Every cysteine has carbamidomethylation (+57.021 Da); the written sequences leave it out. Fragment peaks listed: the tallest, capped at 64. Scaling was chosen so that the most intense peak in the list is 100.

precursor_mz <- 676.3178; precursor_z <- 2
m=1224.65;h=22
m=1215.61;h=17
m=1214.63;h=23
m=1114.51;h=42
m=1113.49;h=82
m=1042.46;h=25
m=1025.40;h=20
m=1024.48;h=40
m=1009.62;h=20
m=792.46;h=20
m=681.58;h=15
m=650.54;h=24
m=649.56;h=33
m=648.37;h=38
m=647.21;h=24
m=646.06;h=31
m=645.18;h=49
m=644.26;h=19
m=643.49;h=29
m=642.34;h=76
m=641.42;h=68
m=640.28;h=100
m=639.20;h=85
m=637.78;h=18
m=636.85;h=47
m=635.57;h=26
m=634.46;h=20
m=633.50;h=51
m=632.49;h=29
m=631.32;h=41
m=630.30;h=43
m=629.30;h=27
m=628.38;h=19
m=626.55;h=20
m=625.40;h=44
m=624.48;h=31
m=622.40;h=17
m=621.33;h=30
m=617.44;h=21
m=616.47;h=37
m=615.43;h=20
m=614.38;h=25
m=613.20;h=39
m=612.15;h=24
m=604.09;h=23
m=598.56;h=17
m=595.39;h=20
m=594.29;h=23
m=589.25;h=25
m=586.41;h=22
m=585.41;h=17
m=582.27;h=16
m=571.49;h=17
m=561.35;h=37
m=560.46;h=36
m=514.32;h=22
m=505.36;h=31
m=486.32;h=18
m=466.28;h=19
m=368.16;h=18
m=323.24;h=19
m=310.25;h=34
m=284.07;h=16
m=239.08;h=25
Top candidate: HTGTYDPNGVYK
Conf.: very likely
Modifications: none
Elemental formula: C60H86N16O20
Calculated monoisotopic mass: 1350.6204 Da
Error: +0.5 ppm
Bonds covered: 5 of 11
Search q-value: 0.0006
Protein match: Uncharacterized protein (TCDM_09288, V5AQD0)
Position in protein: 108-119
Fragment matches: 239.08 [b2], 310.25 [y2], 466.28 [y4], 560.46 [b5], 792.46 [y7], 1024.48 [b10-H2O], 1025.40 [b10-H2O 13C], 1042.46 [b10], 1113.49 [y10], 1114.51 [y10 13C], 1214.63 [y11], 1215.61 [y11 13C]

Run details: Taxon: Trypanosoma cruzi Dm28c. The sample: strain: Dm28c; genotype: wild type. The protein sample was treated with trypsin for digestion. For these measurements the instrument was LTQ Orbitrap XL ETD. Expect fragment mass errors of up to 0.5 m/z.